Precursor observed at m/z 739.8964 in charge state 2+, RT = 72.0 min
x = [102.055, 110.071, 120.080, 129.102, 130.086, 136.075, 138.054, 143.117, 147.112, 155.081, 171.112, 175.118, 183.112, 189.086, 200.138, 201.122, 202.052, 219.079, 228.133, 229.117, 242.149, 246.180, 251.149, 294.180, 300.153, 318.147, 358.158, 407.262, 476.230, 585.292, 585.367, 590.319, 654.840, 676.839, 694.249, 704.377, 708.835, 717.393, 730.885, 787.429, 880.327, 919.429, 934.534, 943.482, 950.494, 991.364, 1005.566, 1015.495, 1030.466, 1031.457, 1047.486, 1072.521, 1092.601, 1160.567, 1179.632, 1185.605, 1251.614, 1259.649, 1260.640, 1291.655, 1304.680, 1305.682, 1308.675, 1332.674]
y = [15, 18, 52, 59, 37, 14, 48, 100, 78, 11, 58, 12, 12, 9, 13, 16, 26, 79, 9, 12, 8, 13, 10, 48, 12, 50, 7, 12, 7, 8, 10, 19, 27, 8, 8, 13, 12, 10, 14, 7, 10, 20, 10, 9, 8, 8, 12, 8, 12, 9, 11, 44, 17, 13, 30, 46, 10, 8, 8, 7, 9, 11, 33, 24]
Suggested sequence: AVESSALREELFK
Match confidence: 0.99
Mods: none | Mass error: +0.4 ppm | Backbone bonds with an ion: 10 of 12 | Protein match: Transcription elongation regulator 1 (TCERG1, A0A671VSI0) | Residues: 755-767 | Taxon: Sparus aurata
Identified fragments: imm(E) at 102.06 | imm(F) at 120.08 | y1-H2O at 129.10 | y1-NH3 at 130.09 | a2 at 143.12 | y1 at 147.11 | b2 at 171.11 | int VE-CO at 201.12 | int VE at 229.12 | y2 at 294.18 | b3 at 300.15 | y3 at 407.26 | y10++ at 590.32 | y11++ at 654.84 | y12++ at 704.38 | parent-H2O++ at 730.89 | y7 at 934.53 | b9 at 943.48 | y8 at 1005.57 | b10 at 1072.52 | y9 at 1092.60 | y10 at 1179.63 | b11 at 1185.61 | y11-NH3 at 1291.66 | a12 at 1304.68 | a12 M+1 at 1305.68 | y11 at 1308.68 | b12 at 1332.67

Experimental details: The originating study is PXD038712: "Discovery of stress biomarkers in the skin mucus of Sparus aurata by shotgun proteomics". Source organism: Sparus aurata. Recorded for this sample: material: skin mucus; treatment: hypoxia. Proteins were digested with trypsin. The data come from Q Exactive.